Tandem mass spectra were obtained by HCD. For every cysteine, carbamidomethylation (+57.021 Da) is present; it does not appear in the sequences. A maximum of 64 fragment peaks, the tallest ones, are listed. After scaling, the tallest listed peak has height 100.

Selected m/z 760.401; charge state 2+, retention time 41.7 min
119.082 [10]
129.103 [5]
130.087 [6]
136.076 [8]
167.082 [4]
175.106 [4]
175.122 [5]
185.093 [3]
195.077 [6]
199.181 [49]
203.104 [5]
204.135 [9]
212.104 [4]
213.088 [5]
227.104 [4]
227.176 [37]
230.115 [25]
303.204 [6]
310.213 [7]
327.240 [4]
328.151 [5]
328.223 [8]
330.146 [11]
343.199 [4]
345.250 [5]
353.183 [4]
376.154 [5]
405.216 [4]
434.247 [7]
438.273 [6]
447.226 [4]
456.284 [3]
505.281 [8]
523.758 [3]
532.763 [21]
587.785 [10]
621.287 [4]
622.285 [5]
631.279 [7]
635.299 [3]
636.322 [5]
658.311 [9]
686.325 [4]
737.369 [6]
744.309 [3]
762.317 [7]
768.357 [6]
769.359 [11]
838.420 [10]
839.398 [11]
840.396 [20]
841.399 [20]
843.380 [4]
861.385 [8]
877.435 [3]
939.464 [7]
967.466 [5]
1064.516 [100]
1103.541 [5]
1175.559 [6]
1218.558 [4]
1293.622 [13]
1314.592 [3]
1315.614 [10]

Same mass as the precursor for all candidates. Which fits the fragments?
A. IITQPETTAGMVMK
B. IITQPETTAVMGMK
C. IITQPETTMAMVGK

C fits best.

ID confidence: almost certain, 99%
Ion assignments: y2 204.135; y3 303.204; y4 434.247; y5 505.281; y6 636.322; y7 737.369; y8 838.420; y9 967.466; y10 1064.516; y10^2 532.763; y12 1293.622; b2 227.176; b3 328.223; b4 456.284; y1-18 129.103; y1-17 130.087; y10-18^2 523.758; y11-17 1175.559; y11-18^2 587.785; b3-18 310.213; b4-18 438.273; a2 199.181; TT-28 internal 175.106; TT-18 internal 185.093; TT internal 203.104; TQ-18 internal 212.104; PE internal 227.104; TQ internal 230.115; PET internal 328.151; ITQ internal 343.199; PETTMA internal 631.279